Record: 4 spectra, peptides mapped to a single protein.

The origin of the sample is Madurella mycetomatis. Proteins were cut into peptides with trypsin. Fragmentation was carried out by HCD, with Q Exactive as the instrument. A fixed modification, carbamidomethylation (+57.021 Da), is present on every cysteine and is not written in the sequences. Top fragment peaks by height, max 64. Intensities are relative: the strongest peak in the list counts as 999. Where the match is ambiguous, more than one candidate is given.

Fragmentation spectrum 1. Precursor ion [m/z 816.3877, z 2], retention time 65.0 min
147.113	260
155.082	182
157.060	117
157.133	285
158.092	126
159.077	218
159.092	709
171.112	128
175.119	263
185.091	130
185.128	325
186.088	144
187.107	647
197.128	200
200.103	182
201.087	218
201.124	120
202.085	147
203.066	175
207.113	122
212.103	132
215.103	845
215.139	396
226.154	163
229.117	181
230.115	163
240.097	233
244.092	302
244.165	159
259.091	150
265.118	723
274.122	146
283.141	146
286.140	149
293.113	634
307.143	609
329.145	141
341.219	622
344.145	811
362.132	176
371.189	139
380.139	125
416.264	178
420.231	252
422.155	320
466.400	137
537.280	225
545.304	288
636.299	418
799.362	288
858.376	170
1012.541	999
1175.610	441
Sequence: YEELANLYSELCK
Conf.: 99%
Identified fragments:
147.113	260	y1
155.082	182	unknown
157.060	117	unknown
157.133	285	unknown
158.092	126	unknown
159.077	218	unknown
159.092	709	unknown
171.112	128	unknown
175.119	263	unknown
185.091	130	unknown
185.128	325	unknown
186.088	144	unknown
187.107	647	unknown
197.128	200	unknown
200.103	182	unknown
201.087	218	unknown
201.124	120	unknown
202.085	147	unknown
203.066	175	unknown
207.113	122	unknown
212.103	132	unknown
215.103	845	unknown
215.139	396	unknown
226.154	163	unknown
229.117	181	unknown
230.115	163	unknown
240.097	233	unknown
244.092	302	unknown
244.165	159	unknown
259.091	150	unknown
265.118	723	a2
274.122	146	unknown
283.141	146	unknown
286.140	149	unknown
293.113	634	b2
307.143	609	y2
329.145	141	unknown
341.219	622	unknown
344.145	811	unknown
362.132	176	unknown
371.189	139	unknown
380.139	125	unknown
416.264	178	unknown
420.231	252	y3
422.155	320	b3
466.400	137	unknown
537.280	225	unknown
545.304	288	unknown
636.299	418	y5
799.362	288	y6
858.376	170	unknown
1012.541	999	unknown
1175.610	441	unknown

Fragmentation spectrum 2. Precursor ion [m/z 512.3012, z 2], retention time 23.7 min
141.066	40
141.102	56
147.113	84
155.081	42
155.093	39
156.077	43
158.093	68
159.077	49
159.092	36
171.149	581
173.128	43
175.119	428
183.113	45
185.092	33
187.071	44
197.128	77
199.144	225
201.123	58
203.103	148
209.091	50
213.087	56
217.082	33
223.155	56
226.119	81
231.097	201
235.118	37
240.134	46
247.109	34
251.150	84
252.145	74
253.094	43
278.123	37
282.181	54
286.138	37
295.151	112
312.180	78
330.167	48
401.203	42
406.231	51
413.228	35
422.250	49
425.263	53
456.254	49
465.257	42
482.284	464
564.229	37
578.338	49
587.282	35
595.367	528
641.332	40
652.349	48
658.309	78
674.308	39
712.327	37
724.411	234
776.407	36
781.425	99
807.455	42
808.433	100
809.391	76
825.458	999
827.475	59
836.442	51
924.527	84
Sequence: VVTELGLHR
Conf.: 99%
Identified fragments:
141.066	40	unknown
141.102	56	unknown
147.113	84	unknown
155.081	42	unknown
155.093	39	unknown
156.077	43	unknown
158.093	68	y1-NH3
159.077	49	unknown
159.092	36	unknown
171.149	581	a2
173.128	43	internal VT-CO
175.119	428	y1
183.113	45	internal VT-H2O
185.092	33	unknown
187.071	44	unknown
197.128	77	unknown
199.144	225	b2
201.123	58	internal VT
203.103	148	internal TE-CO
209.091	50	unknown
213.087	56	internal TE-H2O
217.082	33	unknown
223.155	56	internal LH-CO
226.119	81	unknown
231.097	201	internal TE
235.118	37	unknown
240.134	46	unknown
247.109	34	unknown
251.150	84	internal LH
252.145	74	unknown
253.094	43	unknown
278.123	37	unknown
282.181	54	b3-H2O
286.138	37	unknown
295.151	112	y2-NH3
312.180	78	y2
330.167	48	internal VTE
401.203	42	internal TELG
406.231	51	unknown
413.228	35	unknown
422.250	49	unknown
425.263	53	y3
456.254	49	unknown
465.257	42	y4-NH3
482.284	464	y4
564.229	37	unknown
578.338	49	y5-NH3
587.282	35	unknown
595.367	528	y5
641.332	40	unknown
652.349	48	unknown
658.309	78	unknown
674.308	39	unknown
712.327	37	unknown
724.411	234	y6
776.407	36	unknown
781.425	99	unknown
807.455	42	y7-H2O
808.433	100	y7-NH3
809.391	76	unknown
825.458	999	y7
827.475	59	unknown
836.442	51	unknown
924.527	84	y8

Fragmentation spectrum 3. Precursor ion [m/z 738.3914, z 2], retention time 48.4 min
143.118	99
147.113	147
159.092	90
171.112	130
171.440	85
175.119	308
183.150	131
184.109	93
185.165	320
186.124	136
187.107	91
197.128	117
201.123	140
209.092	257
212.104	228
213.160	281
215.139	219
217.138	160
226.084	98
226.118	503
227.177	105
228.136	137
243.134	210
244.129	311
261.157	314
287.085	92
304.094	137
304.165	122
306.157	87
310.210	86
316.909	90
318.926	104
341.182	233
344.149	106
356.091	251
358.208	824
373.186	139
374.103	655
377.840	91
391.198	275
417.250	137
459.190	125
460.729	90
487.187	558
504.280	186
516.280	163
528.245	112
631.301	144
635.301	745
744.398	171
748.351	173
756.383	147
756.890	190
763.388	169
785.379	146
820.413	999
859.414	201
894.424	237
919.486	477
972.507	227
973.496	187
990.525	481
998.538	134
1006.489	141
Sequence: DKFLIDLDGTPNK
Conf.: 99%
Identified fragments:
143.118	99	unknown
147.113	147	y1
159.092	90	unknown
171.112	130	unknown
171.440	85	unknown
175.119	308	unknown
183.150	131	unknown
184.109	93	unknown
185.165	320	unknown
186.124	136	unknown
187.107	91	unknown
197.128	117	unknown
201.123	140	unknown
209.092	257	unknown
212.104	228	unknown
213.160	281	unknown
215.139	219	unknown
217.138	160	unknown
226.084	98	unknown
226.118	503	b2-H2O
227.177	105	unknown
228.136	137	unknown
243.134	210	unknown
244.129	311	b2
261.157	314	y2
287.085	92	unknown
304.094	137	unknown
304.165	122	unknown
306.157	87	unknown
310.210	86	unknown
316.909	90	unknown
318.926	104	unknown
341.182	233	y3-NH3
344.149	106	unknown
356.091	251	unknown
358.208	824	y3
373.186	139	b3-H2O
374.103	655	unknown
377.840	91	unknown
391.198	275	b3
417.250	137	unknown
459.190	125	unknown
460.729	90	unknown
487.187	558	unknown
504.280	186	b4
516.280	163	y5
528.245	112	unknown
631.301	144	y6
635.301	745	unknown
744.398	171	y7
748.351	173	unknown
756.383	147	unknown
756.890	190	unknown
763.388	169	unknown
785.379	146	unknown
820.413	999	unknown
859.414	201	y8
894.424	237	unknown
919.486	477	unknown
972.507	227	y9
973.496	187	unknown
990.525	481	unknown
998.538	134	unknown
1006.489	141	unknown

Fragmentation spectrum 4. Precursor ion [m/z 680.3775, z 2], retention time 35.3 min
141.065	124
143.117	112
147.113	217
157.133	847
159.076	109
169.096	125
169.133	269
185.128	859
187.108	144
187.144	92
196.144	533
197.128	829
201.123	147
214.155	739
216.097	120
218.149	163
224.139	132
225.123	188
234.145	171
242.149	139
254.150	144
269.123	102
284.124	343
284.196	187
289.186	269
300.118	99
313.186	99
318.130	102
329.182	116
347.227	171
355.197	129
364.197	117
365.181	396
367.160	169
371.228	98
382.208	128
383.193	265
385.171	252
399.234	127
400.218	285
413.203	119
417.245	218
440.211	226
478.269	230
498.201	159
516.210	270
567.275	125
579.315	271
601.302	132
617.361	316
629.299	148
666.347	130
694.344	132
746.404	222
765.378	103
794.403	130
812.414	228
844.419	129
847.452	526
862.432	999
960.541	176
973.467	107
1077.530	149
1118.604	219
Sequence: QIGTLTESIQAAK
Conf.: 99%
Identified fragments:
141.065	124	unknown
143.117	112	unknown
147.113	217	y1
157.133	847	unknown
159.076	109	unknown
169.096	125	unknown
169.133	269	unknown
185.128	859	unknown
187.108	144	unknown
187.144	92	unknown
196.144	533	unknown
197.128	829	unknown
201.123	147	y2-NH3
214.155	739	a2
216.097	120	unknown
218.149	163	y2
224.139	132	b2-H2O
225.123	188	b2-NH3
234.145	171	unknown
242.149	139	b2
254.150	144	unknown
269.123	102	unknown
284.124	343	unknown
284.196	187	unknown
289.186	269	y3
300.118	99	internal TES-H2O
313.186	99	internal IQA
318.130	102	internal TES
329.182	116	internal SIQ
347.227	171	unknown
355.197	129	unknown
364.197	117	unknown
365.181	396	unknown
367.160	169	unknown
371.228	98	unknown
382.208	128	b4-H2O
383.193	265	b4-NH3
385.171	252	unknown
399.234	127	y4-H2O
400.218	285	b4
413.203	119	unknown
417.245	218	y4
440.211	226	unknown
478.269	230	unknown
498.201	159	unknown
516.210	270	unknown
567.275	125	unknown
579.315	271	unknown
601.302	132	unknown
617.361	316	y6
629.299	148	unknown
666.347	130	unknown
694.344	132	unknown
746.404	222	y7
765.378	103	unknown
794.403	130	unknown
812.414	228	b8-H2O
844.419	129	unknown
847.452	526	y8
862.432	999	unknown
960.541	176	y9
973.467	107	unknown
1077.530	149	unknown
1118.604	219	y11

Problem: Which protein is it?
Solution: Enolase (MMYC01_204193, A0A175W3F4).

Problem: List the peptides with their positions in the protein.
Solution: VVTELGLHR (24-32), DKFLIDLDGTPNK (91-103), YEELANLYSELCK (277-289), QIGTLTESIQAAK (350-362).

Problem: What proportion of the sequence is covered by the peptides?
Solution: They cover 11% of the protein, 48 of its 438 residues.